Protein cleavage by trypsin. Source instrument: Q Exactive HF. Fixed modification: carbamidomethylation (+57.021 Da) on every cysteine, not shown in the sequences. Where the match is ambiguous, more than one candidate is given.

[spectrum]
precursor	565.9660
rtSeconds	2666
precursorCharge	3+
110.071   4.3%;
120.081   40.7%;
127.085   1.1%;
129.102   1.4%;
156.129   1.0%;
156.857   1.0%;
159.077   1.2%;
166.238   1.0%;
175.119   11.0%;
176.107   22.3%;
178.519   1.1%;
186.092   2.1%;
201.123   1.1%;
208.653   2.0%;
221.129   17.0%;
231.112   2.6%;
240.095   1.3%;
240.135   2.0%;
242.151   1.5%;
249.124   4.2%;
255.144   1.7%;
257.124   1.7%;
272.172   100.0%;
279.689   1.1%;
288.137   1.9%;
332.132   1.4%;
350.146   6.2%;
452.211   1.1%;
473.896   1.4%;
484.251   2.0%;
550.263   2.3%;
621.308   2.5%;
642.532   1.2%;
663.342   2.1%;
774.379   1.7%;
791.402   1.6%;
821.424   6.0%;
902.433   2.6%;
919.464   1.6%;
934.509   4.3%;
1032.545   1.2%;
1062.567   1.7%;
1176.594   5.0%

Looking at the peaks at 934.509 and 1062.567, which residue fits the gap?
Between the peaks lies a gap of 128.058, matching glutamine (Q), for which the residue mass is 128.059.

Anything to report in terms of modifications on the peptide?
No, none.

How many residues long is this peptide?
The peptide has 15 residues.

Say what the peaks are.
175.119,y1 +R
272.172,y2 +P
484.251,y4 +PD
621.308,y5 +H
821.424,y7 +TV
934.509,y8 +L
1062.567,y9 +Q
249.124,b2 +FT
255.144,y2-NH3
231.112,b2-H2O
288.137,b3-H2O
221.129,a2
159.077,TG internal
201.123,SL internal
242.151,LQ internal
257.124,QQ internal
350.146,HPD internal
110.071,immonium H
120.081,immonium F

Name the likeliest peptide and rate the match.
FTGSLQQLTVHPDPR, 0.99

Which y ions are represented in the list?
y1, y2, y4, y5, y7, y8 and y9.

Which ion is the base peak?
The m/z 272.172 peak is y2, meaning the last 2 residues (PR), charge 1+.